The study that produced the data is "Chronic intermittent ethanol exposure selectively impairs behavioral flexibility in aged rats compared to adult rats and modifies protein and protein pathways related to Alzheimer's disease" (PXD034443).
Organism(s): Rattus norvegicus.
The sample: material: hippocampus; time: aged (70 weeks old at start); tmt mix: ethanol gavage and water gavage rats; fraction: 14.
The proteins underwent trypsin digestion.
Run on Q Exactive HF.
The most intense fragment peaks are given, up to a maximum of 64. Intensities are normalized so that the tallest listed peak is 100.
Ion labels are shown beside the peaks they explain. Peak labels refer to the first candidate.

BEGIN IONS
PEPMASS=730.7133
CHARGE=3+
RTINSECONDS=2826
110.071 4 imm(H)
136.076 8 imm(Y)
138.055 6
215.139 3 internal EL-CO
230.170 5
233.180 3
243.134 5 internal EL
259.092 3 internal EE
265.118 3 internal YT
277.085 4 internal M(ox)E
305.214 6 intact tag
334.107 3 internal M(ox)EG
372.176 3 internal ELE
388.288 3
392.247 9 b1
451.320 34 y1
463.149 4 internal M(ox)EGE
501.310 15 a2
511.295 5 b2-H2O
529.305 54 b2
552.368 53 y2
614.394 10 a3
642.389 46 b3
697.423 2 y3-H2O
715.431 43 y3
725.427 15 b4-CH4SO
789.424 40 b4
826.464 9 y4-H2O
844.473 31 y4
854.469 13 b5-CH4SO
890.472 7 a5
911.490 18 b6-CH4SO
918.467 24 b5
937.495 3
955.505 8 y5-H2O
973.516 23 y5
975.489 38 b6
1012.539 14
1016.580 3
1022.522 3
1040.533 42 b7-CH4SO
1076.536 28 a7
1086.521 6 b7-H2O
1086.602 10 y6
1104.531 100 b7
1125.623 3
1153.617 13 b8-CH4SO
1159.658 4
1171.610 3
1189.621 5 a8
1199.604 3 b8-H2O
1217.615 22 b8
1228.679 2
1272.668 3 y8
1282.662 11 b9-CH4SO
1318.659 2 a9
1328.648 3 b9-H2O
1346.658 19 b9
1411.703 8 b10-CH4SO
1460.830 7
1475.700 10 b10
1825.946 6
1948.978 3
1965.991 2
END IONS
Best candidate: (tmtpro)-SHLM(ox)EGELEEYTK(tmtpro)
Reliability: confident
Next best: none
Elemental formula: C83[13C]14H154N18[15N]4O32S
Mass error: +0.4 ppm
Bonds covered: 12 of 12
From protein: Gamma-adducin (Add3, Q62847)
Measured neutral mass: 2189.118 Da
Termini: one end was not made by the enzyme